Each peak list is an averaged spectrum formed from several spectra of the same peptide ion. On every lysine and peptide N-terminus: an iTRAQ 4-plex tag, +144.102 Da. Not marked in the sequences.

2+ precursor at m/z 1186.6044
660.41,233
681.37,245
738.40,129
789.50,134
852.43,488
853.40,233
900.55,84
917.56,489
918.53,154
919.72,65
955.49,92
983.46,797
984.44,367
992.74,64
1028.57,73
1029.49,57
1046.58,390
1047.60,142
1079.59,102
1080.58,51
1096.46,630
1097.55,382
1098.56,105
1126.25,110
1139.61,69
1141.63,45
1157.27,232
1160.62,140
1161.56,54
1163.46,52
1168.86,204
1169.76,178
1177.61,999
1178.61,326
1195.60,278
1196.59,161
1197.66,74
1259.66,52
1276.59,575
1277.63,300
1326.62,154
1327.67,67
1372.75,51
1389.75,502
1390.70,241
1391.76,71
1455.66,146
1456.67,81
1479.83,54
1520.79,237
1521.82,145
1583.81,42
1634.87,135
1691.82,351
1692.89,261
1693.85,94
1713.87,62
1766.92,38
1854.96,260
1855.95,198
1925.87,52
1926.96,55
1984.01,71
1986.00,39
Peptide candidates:
* LMEYGNMLVMEQENVKR (99%)
Mods: only the fixed ones
Chemical formula: C96[13C]6H170N26[15N]2O30S3
Bonds covered: 13 of 16
Protein match: Ribulose bisphosphate carboxylase/oxygenase activase, chloroplastic (RCA, P10896)
Location: 393-409
Peak identities: 660.41 [y4], 681.37 [b4], 738.40 [b5], 789.50 [y5], 852.43 [b6], 853.40 [b6 iso1], 900.55 [y6-NH3], 917.56 [y6], 918.53 [y6 iso1], 955.49 [a7], 983.46 [b7], 984.44 [b7 iso1], 992.74 [y15^2], 1028.57 [y7-H2O], 1046.58 [y7], 1047.60 [y7 iso1], 1079.59 [b8-NH3], 1080.58 [b8-NH3 iso1], 1096.46 [b8], 1097.55 [b8 iso1], 1160.62 [y8-NH3], 1161.56 [y8-NH3 iso1], 1195.60 [b9], 1196.59 [b9 iso1], 1259.66 [y9-NH3], 1276.59 [y9], 1277.63 [y9 iso1], 1326.62 [b10], 1327.67 [b10 iso1], 1372.75 [y10-NH3], 1389.75 [y10], 1390.70 [y10 iso1], 1455.66 [b11], 1456.67 [b11 iso1], 1520.79 [y11], 1521.82 [y11 iso1], 1583.81 [b12], 1634.87 [y12], 1691.82 [y13], 1692.89 [y13 iso1], 1854.96 [y14], 1855.95 [y14 iso1], 1925.87 [b15], 1926.96 [b15 iso1], 1984.01 [y15]

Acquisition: Species sampled: Arabidopsis thaliana. Fragmentation = CID. Low-resolution MS/MS; allow 0.5 m/z on fragment masses.